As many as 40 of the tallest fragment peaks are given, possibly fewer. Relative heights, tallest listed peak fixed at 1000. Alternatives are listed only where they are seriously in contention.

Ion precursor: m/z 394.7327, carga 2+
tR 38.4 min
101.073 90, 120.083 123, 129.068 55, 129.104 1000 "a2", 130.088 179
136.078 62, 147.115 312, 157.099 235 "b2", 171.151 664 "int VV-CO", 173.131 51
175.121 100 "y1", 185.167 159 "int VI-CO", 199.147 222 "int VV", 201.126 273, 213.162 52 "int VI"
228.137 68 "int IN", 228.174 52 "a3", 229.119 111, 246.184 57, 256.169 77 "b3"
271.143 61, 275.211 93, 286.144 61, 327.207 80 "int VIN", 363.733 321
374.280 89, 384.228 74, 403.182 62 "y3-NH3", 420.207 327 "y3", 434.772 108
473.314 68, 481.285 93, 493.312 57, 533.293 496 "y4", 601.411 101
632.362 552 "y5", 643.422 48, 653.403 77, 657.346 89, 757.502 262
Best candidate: GVVINMR [almost certain, 98%]
Modifications: none
Chemical formula: C33H61N11O9S
Monoisotopic mass: 787.4374 Da
Precursor mass error: +17.0 ppm
Share of listed intensity explained: 59%
Cleavages seen: 4 of 6
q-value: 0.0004
Protein match: Elongation factor 4 (lepA, A0ABS7V554)
Protein's organism: Leuconostoc gelidum
Measured neutral mass: 787.451 Da
Stretches of unproven order: G1-V2, N5-M6

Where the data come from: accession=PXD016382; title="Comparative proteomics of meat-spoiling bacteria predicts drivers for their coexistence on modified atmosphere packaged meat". Sample conditions: material: bacterial cells; medium: meat simulation medium; time: exponential growth phase. Proteins were cut into peptides with trypsin. Mass spectrometer Q Exactive HF-X, fragmentation HCD.